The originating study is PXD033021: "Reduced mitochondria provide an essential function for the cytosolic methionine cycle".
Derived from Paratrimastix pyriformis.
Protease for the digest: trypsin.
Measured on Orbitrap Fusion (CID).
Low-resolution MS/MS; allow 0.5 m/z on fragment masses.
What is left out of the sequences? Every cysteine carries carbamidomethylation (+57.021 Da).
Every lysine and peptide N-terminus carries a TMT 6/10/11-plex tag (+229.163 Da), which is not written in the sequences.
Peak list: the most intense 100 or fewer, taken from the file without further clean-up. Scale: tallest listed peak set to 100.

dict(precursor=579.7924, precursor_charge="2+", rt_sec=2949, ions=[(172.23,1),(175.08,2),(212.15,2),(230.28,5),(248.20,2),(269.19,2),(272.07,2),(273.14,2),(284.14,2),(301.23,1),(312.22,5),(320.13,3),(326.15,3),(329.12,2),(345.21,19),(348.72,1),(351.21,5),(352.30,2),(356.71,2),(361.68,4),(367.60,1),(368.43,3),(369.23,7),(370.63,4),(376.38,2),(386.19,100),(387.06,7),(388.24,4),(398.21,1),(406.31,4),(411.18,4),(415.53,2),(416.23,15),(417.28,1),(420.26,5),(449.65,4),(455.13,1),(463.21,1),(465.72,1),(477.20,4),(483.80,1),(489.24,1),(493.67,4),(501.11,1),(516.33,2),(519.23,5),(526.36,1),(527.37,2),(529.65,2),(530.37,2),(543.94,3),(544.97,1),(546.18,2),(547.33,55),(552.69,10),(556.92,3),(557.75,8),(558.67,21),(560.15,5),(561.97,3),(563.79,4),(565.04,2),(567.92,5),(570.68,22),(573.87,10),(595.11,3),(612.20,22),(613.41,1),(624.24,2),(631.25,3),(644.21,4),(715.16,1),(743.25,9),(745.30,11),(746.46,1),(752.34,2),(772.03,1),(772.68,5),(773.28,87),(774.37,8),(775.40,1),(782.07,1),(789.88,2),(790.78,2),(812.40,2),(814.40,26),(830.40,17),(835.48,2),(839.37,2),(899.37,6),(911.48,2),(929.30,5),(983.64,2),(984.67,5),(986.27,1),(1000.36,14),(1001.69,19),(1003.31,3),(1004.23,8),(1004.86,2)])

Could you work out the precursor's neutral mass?
Evaluating 2 × (m/z − 1.00728) gives 1157.570 Da.

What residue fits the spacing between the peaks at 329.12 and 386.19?
Gap of 57.07 observed, consistent with residue mass 57.02 for glycine (G).

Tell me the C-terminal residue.
R, that is, arginine.

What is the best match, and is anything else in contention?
{"DAMPEGPGR": "99%"}

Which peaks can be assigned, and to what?
y(4) at 386.19, b(5) at 773.28, b(3) at 547.33, y(8) at 814.40, prec-H2O 2+ at 570.68, y(6) at 612.20, b(1) at 345.21, b(6) at 830.40, b(2) at 416.23, a(5) at 745.30, y(7) at 743.25, b(5) 13C at 774.37, y(4)-NH3 at 369.23, y(4) 13C at 387.06, a(3) at 519.23, y(3)-NH3 at 312.22, y(1) at 175.08, y(3) at 329.12, b(2) 13C at 417.28

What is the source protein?
histidine kinase (PAPYR_8512, A0ABQ8UAJ3), residues 936 to 944.

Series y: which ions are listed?
y1, y3, y4, y6, y7 and y8.